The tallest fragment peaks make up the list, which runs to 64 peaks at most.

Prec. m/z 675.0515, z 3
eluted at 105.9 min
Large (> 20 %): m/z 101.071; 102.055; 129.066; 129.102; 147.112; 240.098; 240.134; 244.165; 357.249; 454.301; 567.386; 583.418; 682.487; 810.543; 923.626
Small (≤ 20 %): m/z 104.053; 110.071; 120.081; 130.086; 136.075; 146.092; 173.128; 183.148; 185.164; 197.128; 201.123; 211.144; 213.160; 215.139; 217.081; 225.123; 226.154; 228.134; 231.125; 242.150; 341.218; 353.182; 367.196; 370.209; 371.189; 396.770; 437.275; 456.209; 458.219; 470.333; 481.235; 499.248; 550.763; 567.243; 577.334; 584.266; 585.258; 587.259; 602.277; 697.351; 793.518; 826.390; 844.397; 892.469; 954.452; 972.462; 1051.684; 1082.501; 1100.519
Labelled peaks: 101.071 = imm(Q) | 102.055 = a1+ | 129.102 = y1-H2O+ | 130.086 = y1-NH3+ | 147.112 = y1+ | 183.148 = int LP-CO | 185.164 = int VL-CO | 211.144 = int LP | 213.160 = int VL | 217.081 = int SE | 226.154 = y2-H2O+ | 228.134 = int QV | 240.134 = b2-H2O+ | 242.150 = int QL | 244.165 = y2+ | 341.218 = int LQV | 353.182 = int EQL-H2O | 357.249 = y3+ | 370.209 = int QQL | 371.189 = int EQL | 454.301 = int LQVL | 456.209 = b4-H2O+ | 470.333 = y4+ | 499.248 = int QLEQ | 550.763 = b9++ | 583.418 = y5+ | 584.266 = b5-H2O+ | 602.277 = b5+ | 682.487 = y6+ | 697.351 = b6-H2O+ | 793.518 = y7-NH3+ | 810.543 = y7+ | 826.390 = b7-H2O+ | 844.397 = b7+ | 923.626 = y8+ | 954.452 = b8-H2O+ | 972.462 = b8+ | 1051.684 = y9+ | 1082.501 = b9-H2O+ | 1100.519 = b9+
Interpretation: EKSEQLEQQLQVLLLPK [99%]
Calculated mass: 2022.1361 Da | Error: -1.7 ppm | Matched intensity: 75% | Backbone bonds with an ion: 11 of 16 | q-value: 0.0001 | Protein match: Peptide chain release factor 1 (prfA, P0A7I2) | Residues: 87-103 | Neutral mass: 2022.133 Da | Residues whose order the peaks leave open: E1-Q5, L6-E7

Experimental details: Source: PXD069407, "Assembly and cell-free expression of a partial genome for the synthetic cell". Recorded for this sample: material: cell-free expression reaction (PURE system); time: 16 h at 37 °C; extract: tryptic digest. Protease: trypsin. These spectra were measured on Q Exactive.